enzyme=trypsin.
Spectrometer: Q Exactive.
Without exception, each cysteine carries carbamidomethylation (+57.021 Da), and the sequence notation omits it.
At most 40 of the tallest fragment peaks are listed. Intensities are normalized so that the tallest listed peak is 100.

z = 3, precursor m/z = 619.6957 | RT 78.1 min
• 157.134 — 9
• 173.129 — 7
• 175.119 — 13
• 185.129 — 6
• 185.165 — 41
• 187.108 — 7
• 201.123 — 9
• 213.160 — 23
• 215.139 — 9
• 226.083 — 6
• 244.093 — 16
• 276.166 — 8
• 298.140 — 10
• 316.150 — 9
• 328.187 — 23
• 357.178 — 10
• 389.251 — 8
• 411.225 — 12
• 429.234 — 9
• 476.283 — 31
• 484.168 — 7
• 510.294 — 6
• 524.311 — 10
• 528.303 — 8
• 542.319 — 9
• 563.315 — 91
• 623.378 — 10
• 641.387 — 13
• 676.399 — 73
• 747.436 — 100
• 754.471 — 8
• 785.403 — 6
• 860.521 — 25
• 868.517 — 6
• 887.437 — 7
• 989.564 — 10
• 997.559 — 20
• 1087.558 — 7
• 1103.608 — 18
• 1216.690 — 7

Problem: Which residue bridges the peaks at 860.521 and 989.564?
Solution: The residue matching the gap of 129.043 is glutamate (E), residue mass 129.043.

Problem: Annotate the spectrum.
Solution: y1 +R at 175.119 | y2 +T at 276.166 | y3 +L at 389.251 | y4 +S at 476.283 | y5 +S at 563.315 | y6 +L at 676.399 | y7 +A at 747.436 | y8 +L at 860.521 | y9 +E at 989.564 | y10 +N at 1103.608 | y11 +L at 1216.690 | b2 +VL at 213.160 | b3 +D at 328.187 | b5 +VT at 528.303 | b6 +L at 641.387 | b7 +L at 754.471 | b8 +N at 868.517 | b9 +E at 997.559 | b5-H2O at 510.294 | b6-H2O at 623.378 | a2 at 185.165 | int. LA-CO at 157.134 | int. VT-CO at 173.129 | int. LA at 185.129 | int. VT at 201.123 | int. TL at 215.139 | int. NE-H2O at 226.083 | int. NE at 244.093 | int. DVT-H2O at 298.140 | int. DVT at 316.150 | int. LNE at 357.178 | int. LDVT at 429.234

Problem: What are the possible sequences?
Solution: VLDVTLLNELALSSLTR
How sure: confident, 98%

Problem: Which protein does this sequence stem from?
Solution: 7-cyano-7-deazaguanine synthase (queC, Q7N0M0), residues 60 to 76.

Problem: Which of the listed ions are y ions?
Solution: y1, y2, y3, y4, y5, y6, y7, y8, y9, y10 and y11.

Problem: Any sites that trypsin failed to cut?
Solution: Zero.